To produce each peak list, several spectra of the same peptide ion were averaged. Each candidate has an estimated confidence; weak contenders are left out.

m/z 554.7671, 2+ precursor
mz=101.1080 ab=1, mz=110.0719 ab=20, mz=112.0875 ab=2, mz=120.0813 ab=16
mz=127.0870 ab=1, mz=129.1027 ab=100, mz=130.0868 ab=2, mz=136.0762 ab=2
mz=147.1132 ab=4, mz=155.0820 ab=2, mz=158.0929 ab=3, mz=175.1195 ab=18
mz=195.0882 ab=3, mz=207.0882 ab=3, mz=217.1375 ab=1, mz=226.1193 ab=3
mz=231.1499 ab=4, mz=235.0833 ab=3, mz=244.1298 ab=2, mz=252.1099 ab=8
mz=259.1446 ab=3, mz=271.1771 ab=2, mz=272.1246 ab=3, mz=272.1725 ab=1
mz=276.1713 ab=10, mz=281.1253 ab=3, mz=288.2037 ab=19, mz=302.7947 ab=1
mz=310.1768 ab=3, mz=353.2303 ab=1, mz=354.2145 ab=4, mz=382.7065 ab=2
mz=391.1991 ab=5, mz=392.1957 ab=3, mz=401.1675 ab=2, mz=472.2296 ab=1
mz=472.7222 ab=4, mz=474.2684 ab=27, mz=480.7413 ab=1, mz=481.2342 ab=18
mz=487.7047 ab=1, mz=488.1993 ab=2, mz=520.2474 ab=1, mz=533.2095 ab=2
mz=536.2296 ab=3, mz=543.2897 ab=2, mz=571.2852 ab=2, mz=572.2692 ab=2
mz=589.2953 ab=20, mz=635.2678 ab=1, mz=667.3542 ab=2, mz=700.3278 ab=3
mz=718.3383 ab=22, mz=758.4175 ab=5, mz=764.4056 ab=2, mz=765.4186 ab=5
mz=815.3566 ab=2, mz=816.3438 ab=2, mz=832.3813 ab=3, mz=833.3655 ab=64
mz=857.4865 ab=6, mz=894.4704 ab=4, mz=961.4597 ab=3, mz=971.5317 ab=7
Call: FKDEN(+0.98)GEIR (confident, 99%)
Modified residues: deamidation on N5
Bond coverage: 7 of 8
Marked peaks:
K immonium	101.11
R-NH3 immonium	112.09
F immonium	120.08
y1-NH3	158.09
y1	175.12
int. KD	244.13
b4-NH3 2+	252.11
b2-NH3	259.14
y2-NH3	271.18
b2	276.17
y2	288.20
b3	391.20
b3 M+1	392.20
y8-H2O 2+	472.23
y8-NH3 2+	472.72
y4	474.27
y8 2+	481.23
int. KDEN(+0.98)	488.20
y5-H2O	571.29
y5-NH3	572.27
y5	589.30
b5	635.27
y6-H2O	700.33
y6	718.34
y7-H2O	815.36
y7-NH3	816.34
y7	833.37
y8	961.46

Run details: The origin of the sample is Escherichia coli. Note that fragmentation was by HCD.